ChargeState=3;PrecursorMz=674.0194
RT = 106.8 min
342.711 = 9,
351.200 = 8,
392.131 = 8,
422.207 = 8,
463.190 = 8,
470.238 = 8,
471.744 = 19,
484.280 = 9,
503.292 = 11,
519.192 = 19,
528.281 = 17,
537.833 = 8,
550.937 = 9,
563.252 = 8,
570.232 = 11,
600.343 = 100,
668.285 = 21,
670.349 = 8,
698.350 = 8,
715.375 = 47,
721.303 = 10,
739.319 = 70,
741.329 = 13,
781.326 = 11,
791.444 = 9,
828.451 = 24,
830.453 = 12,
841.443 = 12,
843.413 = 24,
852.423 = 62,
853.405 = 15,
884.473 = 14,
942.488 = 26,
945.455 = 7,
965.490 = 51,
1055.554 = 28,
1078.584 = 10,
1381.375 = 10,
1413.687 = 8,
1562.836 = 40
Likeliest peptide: MLNVTLQGPTLNGTFAQSK (possible)
Peaks accounted for:
* 852.42 = y8
* 965.49 = y9
* 1562.84 = y15
* 1055.55 = b10

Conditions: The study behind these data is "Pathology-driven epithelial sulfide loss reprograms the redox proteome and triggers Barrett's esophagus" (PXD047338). Derived from Homo sapiens. Experimental condition: material: esophageal biopsy. Protease used: trypsin. Mass spectrometer: timsTOF Pro 2.